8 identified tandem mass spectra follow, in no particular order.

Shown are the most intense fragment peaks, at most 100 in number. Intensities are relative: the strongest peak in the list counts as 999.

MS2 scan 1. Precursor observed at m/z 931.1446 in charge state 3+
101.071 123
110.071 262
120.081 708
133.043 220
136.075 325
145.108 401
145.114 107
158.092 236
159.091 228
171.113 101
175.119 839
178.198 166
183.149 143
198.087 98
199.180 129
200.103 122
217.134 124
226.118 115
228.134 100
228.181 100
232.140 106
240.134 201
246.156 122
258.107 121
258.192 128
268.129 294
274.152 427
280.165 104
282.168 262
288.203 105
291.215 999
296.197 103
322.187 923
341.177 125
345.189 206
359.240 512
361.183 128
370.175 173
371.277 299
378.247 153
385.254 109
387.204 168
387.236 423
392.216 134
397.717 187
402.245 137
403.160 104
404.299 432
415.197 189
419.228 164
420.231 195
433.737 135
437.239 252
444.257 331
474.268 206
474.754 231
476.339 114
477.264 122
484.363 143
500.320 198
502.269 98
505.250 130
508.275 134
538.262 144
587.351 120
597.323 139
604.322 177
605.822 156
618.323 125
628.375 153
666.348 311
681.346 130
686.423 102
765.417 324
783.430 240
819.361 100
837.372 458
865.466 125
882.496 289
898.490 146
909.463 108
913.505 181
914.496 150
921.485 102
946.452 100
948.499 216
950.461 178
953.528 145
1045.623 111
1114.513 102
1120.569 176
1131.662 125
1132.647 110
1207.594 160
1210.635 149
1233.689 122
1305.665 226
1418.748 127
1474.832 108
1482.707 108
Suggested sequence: (itraq4)-HPFASVVAQEVFQSGIIPSDTDFR, high
Calculated mass: 2790.4099 Da | Error: +0.7 ppm | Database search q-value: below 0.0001
Fragment matches: 175.119 y(1) +R | 322.187 y(2) +F | 538.262 y(4) +TD | 837.372 y(7) +PSD | 950.461 y(8) +I | 1120.569 y(10) +GI | 1207.594 y(11) +S | 1482.707 y(13) +FQ | 282.168 b(1) +(itraq4)-H | 597.323 b(4) +PFA | 783.430 b(6) +SV | 392.216 b(6)^2+ | 882.496 b(7) +V | 953.528 b(8) +A | 477.264 b(8)^2+ | 1210.635 b(10) +QE | 605.822 b(10)^2+ | 921.485 b(16)^2+ | 158.092 y(1)-NH3 | 819.361 y(7)-H2O | 946.452 y(17)-H2O^2+ | 508.275 b(3)-H2O | 666.348 b(5)-H2O | 765.417 b(6)-H2O | 502.269 internal PFASV | 101.071 imm(Q) | 110.071 imm(H) | 120.081 imm(F) | 145.108 whole tag

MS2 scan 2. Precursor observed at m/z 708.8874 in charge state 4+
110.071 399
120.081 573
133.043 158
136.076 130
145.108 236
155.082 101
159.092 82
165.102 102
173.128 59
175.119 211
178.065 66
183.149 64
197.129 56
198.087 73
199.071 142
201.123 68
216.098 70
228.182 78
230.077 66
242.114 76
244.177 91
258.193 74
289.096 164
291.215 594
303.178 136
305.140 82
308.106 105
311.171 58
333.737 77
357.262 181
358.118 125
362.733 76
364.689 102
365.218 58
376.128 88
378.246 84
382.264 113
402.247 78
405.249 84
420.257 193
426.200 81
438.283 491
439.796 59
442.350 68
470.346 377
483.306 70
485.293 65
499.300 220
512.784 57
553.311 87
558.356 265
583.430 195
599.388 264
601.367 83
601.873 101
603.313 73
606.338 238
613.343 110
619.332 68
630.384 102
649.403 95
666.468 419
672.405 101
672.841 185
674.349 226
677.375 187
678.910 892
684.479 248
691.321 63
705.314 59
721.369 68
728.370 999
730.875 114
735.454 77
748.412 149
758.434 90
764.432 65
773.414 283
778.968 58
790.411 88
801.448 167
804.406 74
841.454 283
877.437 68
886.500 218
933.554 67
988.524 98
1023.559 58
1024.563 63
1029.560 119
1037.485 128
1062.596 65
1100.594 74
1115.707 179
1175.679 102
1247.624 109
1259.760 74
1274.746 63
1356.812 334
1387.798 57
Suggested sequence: (itraq4)-ASPVNDIFC(cam)QSLPGSPFK(itraq4)PLTLR, high
Calculated mass: 2831.5248 Da | Error: -1.5 ppm | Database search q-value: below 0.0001
Fragment matches: 175.119 y(1) +R | 599.388 y(5) | 1115.707 y(8) +PFK(itraq4) | 558.356 y(8)^2+ | 601.873 y(9)^2+ +S | 1259.760 y(10) +G | 630.384 y(10)^2+ | 1356.812 y(11) +P | 678.910 y(11)^2+ | 735.454 y(12)^2+ +L | 778.968 y(13)^2+ +S | 303.178 b(2) +(itraq4)-AS | 499.300 b(4) +PV | 613.343 b(5) +N | 728.370 b(6) +D | 841.454 b(7) +I | 988.524 b(8) +F | 242.114 internal PGS | 311.171 internal PVN | 358.118 internal C(cam)QS-H2O | 376.128 internal C(cam)QS | 426.200 internal PVND | 758.434 internal PGSPFK(itraq4) | 120.081 imm(F) | 133.043 imm(C(cam)) | 145.108 whole tag

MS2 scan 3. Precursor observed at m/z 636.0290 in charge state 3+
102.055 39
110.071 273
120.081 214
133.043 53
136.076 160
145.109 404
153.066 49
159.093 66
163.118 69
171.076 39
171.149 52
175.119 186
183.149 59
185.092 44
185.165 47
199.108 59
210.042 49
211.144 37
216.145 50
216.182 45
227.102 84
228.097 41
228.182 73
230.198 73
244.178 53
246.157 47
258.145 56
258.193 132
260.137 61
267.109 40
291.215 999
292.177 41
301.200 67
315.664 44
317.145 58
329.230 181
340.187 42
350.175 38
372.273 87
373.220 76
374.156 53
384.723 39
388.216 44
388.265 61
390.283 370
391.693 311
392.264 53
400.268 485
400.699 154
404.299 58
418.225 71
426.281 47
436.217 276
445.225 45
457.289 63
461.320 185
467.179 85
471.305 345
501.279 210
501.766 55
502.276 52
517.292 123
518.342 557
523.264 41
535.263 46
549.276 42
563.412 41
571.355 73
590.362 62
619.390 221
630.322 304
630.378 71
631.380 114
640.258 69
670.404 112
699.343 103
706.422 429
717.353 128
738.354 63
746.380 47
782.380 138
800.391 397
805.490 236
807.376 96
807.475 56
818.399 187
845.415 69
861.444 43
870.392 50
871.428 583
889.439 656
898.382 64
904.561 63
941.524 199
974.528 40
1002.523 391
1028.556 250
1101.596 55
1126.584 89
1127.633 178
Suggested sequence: (itraq4)-DIQESTALVVSTGAVK(itraq4), high
Calculated mass: 1905.0662 Da | Error: -0.6 ppm | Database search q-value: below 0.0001
Fragment matches: 291.215 y(1) +K(itraq4) | 390.283 y(2) +V | 461.320 y(3) +A | 518.342 y(4) +G | 619.390 y(5) +T | 706.422 y(6) +S | 805.490 y(7) +V | 904.561 y(8) +V | 260.137 b(1) +(itraq4)-D | 373.220 b(2) +I | 501.279 b(3) +Q | 630.322 b(4) +E | 717.353 b(5) +S | 818.399 b(6) +T | 889.439 b(7) +A | 1002.523 b(8) +L | 1101.596 b(9) +V | 372.273 y(2)-H2O | 699.343 b(5)-H2O | 800.391 b(6)-H2O | 871.428 b(7)-H2O | 861.444 a(7) | 974.528 a(8) | 317.145 internal STGA | 102.055 imm(E) | 145.109 whole tag

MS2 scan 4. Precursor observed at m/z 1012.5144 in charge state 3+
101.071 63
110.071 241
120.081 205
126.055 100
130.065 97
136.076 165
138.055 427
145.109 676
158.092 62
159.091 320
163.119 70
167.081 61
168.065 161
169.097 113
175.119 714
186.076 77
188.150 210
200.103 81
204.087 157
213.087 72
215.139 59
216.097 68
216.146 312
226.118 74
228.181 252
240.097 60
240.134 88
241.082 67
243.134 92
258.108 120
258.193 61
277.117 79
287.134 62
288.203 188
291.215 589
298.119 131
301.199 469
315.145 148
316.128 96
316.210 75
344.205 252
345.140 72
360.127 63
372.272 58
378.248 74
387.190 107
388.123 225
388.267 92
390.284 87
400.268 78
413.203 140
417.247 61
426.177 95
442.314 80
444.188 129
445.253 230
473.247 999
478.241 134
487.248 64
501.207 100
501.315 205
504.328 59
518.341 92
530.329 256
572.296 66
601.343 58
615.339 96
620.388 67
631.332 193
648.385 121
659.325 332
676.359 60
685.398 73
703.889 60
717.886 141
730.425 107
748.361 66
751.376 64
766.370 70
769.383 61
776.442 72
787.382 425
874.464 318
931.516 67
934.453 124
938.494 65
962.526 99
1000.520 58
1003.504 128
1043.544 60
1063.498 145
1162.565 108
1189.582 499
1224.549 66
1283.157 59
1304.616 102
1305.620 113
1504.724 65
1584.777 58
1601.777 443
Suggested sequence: (itraq4)-AQEWQFEVK(itraq4)PSLDWESQELLER, high
Calculated mass: 3034.5280 Da | Error: -2.2 ppm | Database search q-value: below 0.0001
Fragment matches: 175.119 y(1) +R | 417.247 y(3) +LE | 530.329 y(4) +L | 874.464 y(7) +SQE | 1003.504 y(8) +E | 1189.582 y(9) +W | 1304.616 y(10) +D | 1504.724 y(12) +SL | 1601.777 y(13) +P | 216.146 b(1) +(itraq4)-A | 344.205 b(2) +Q | 473.247 b(3) +E | 659.325 b(4) +W | 787.382 b(5) +Q | 934.453 b(6) +F | 1063.498 b(7) +E | 1162.565 b(8) +V | 717.886 b(9)^2+ +K(itraq4) | 158.092 y(1)-NH3 | 287.134 y(2)-NH3 | 188.150 a(1) | 316.210 a(2) | 445.253 a(3) | 631.332 a(4) | 215.139 internal EL-CO | 216.097 internal SQ | 240.097 internal QE-H2O | 243.134 internal EL | 258.108 internal QE | 277.117 internal FE | 298.119 internal EW-H2O | 315.145 internal WQ | 316.128 internal EW | 345.140 internal ESQ | 372.272 internal VK(itraq4) | 413.203 internal PSLD | 426.177 internal QEW-H2O | 444.188 internal QEW | 501.315 internal EVK(itraq4) | 648.385 internal FEVK(itraq4) | 101.071 imm(Q) | 120.081 imm(F) | 159.091 imm(W) | 145.109 whole tag | 1305.620 y(10) isotope

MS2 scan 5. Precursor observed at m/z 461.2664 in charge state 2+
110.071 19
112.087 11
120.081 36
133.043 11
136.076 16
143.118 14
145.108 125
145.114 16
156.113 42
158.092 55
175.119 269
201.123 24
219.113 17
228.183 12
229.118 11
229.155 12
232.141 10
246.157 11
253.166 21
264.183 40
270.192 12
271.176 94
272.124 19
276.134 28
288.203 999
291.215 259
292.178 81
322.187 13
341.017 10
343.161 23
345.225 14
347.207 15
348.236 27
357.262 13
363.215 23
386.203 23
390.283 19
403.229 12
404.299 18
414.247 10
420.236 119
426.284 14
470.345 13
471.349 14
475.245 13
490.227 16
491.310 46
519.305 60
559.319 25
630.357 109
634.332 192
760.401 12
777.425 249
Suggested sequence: (itraq4)-FAGVDIR, high
Calculated mass: 920.5202 Da | Error: -2.1 ppm | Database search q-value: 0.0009
Fragment matches: 175.119 y(1) +R | 288.203 y(2) +I | 403.229 y(3) +D | 559.319 y(5) +GV | 630.357 y(6) +A | 292.178 b(1) +(itraq4)-F | 363.215 b(2) +A | 420.236 b(3) +G | 519.305 b(4) +V | 634.332 b(5) +D | 158.092 y(1)-NH3 | 270.192 y(2)-H2O | 271.176 y(2)-NH3 | 386.203 y(3)-NH3 | 264.183 a(1) | 491.310 a(4) | 201.123 internal DI-CO | 229.118 internal DI | 272.124 internal GVD | 343.161 internal AGVD | 112.087 imm(R-NH3) | 120.081 imm(F) | 145.108 whole tag

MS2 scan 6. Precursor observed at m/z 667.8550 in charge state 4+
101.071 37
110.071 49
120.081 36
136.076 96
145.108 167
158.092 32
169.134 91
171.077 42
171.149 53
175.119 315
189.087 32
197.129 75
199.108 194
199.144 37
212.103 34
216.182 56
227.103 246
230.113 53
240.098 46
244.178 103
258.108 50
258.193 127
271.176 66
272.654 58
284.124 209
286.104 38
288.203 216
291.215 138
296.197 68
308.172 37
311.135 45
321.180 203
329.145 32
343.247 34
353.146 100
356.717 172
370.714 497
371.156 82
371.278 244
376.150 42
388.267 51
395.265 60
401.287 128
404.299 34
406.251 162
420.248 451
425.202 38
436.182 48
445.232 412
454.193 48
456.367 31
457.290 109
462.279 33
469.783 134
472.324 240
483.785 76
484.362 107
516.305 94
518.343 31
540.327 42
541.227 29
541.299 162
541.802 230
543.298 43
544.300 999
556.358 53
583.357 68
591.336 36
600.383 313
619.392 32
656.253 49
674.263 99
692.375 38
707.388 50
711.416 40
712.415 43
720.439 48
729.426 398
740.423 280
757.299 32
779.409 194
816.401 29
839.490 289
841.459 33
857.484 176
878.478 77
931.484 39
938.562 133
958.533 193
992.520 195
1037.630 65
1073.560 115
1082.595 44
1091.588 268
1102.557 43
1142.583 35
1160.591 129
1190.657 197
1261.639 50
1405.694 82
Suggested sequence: (itraq4)-YHVPVVVVPEGSTSDTQEQAILR, high
Calculated mass: 2667.3990 Da | Error: -3.0 ppm | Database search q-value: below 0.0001
Fragment matches: 175.119 y(1) +R | 288.203 y(2) +L | 401.287 y(3) +I | 472.324 y(4) +A | 600.383 y(5) +Q | 729.426 y(6) +E | 857.484 y(7) +Q | 958.533 y(8) +T | 1073.560 y(9) +D | 1160.591 y(10) +S | 1261.639 y(11) +T | 1405.694 y(13) +GS | 816.401 y(15)^2+ +PE | 308.172 b(1) +(itraq4)-Y | 445.232 b(2) +H | 544.300 b(3) +V | 272.654 b(3)^2+ | 321.180 b(4)^2+ +P | 740.423 b(5) +V | 370.714 b(5)^2+ | 839.490 b(6) +V | 420.248 b(6)^2+ | 938.562 b(7) +V | 469.783 b(7)^2+ | 1037.630 b(8) +V | 158.092 y(1)-NH3 | 271.176 y(2)-NH3 | 583.357 y(5)-NH3 | 711.416 y(6)-H2O | 1142.583 y(10)-H2O | 516.305 a(3) | 169.134 internal VP-CO | 171.077 internal ST-H2O | 171.149 internal VV-CO | 189.087 internal ST | 197.129 internal VP | 199.108 internal PE-CO | 199.144 internal VV | 212.103 internal TQ-H2O | 227.103 internal PE | 230.113 internal TQ | 240.098 internal QE-H2O | 258.108 internal QE | 284.124 internal PEG | 296.197 internal VPV | 311.135 internal EQA-H2O | 329.145 internal EQA | 371.156 internal PEGS | 395.265 internal VPVV | 101.071 imm(Q) | 110.071 imm(H) | 136.076 imm(Y) | 145.108 whole tag

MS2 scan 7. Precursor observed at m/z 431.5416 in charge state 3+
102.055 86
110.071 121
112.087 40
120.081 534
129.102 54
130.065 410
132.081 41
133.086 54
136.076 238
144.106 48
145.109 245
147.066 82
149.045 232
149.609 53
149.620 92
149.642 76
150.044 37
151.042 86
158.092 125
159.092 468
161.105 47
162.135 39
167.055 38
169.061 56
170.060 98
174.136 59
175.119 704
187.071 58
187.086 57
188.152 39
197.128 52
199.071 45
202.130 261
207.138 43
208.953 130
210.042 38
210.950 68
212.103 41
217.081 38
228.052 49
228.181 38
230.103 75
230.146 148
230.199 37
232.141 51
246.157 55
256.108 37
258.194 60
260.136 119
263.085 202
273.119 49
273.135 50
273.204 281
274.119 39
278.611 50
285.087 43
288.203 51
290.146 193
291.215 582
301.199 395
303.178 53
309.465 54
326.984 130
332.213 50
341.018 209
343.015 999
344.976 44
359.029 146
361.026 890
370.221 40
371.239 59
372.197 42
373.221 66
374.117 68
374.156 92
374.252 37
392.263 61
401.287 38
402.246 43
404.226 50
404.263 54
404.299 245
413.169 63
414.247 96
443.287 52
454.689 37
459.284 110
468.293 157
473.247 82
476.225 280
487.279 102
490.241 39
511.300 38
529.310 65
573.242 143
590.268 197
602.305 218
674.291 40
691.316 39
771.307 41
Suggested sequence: (itraq4)-GVWDTNWDR, high
Calculated mass: 1291.6067 Da | Error: -2.9 ppm | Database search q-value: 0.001
Fragment matches: 175.119 y(1) +R | 290.146 y(2) +D | 476.225 y(3) +W | 590.268 y(4) +N | 691.316 y(5) +T | 202.130 b(1) +(itraq4)-G | 301.199 b(2) +V | 487.279 b(3) +W | 602.305 b(4) +D | 158.092 y(1)-NH3 | 273.119 y(2)-NH3 | 230.103 y(3)-NH3^2+ | 573.242 y(4)-NH3 | 674.291 y(5)-NH3 | 174.136 a(1) | 273.204 a(2) | 459.284 a(3) | 112.087 imm(R-NH3) | 159.092 imm(W) | 145.109 whole tag

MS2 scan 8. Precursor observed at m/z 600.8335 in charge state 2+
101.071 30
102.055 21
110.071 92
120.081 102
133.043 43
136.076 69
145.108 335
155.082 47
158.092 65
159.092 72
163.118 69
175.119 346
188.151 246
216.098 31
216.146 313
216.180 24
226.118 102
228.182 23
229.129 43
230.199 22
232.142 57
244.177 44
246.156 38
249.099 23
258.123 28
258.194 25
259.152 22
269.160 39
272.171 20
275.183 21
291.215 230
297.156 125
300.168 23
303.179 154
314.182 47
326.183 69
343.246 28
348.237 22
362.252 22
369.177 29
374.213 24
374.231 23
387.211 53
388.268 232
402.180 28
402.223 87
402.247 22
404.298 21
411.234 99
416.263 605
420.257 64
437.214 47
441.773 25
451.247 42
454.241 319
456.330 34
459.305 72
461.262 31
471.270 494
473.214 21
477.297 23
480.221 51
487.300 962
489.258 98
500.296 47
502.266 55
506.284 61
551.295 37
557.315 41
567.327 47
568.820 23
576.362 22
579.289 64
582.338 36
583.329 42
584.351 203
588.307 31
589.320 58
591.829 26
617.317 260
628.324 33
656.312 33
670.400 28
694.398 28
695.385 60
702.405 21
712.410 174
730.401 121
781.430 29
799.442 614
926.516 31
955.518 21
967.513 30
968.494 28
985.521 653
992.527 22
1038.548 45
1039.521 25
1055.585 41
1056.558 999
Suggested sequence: (itraq4)-AWSQLPGAAR, high
Calculated mass: 1199.6533 Da | Error: -0.7 ppm | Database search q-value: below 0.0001
Fragment matches: 175.119 y(1) +R | 246.156 y(2) +A | 374.213 y(4) +GA | 471.270 y(5) +P | 584.351 y(6) +L | 712.410 y(7) +Q | 799.442 y(8) +S | 985.521 y(9) +W | 216.146 b(1) +(itraq4)-A | 402.223 b(2) +W | 489.258 b(3) +S | 617.317 b(4) +Q | 730.401 b(5) +L | 955.518 b(8) +PGA | 158.092 y(1)-NH3 | 229.129 y(2)-NH3 | 300.168 y(3)-NH3 | 454.241 y(5)-NH3 | 567.327 y(6)-NH3 | 695.385 y(7)-NH3 | 781.430 y(8)-H2O | 967.513 y(9)-H2O | 968.494 y(9)-NH3 | 188.151 a(1) | 374.231 a(2) | 461.262 a(3) | 589.320 a(4) | 702.405 a(5) | 591.829 precursor-H2O^2+ | 155.082 internal PG | 216.098 internal SQ | 226.118 internal PGA | 297.156 internal PGAA | 402.180 internal WSQ | 101.071 imm(Q) | 159.092 imm(W) | 145.108 whole tag

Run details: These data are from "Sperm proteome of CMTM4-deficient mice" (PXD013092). The sample derives from Mus musculus. Conditions of this sample: material: sperm; itraq mix: Cmtm4 knockout and wild type. The peptides come from proteins digested with trypsin. Instrument: Q Exactive.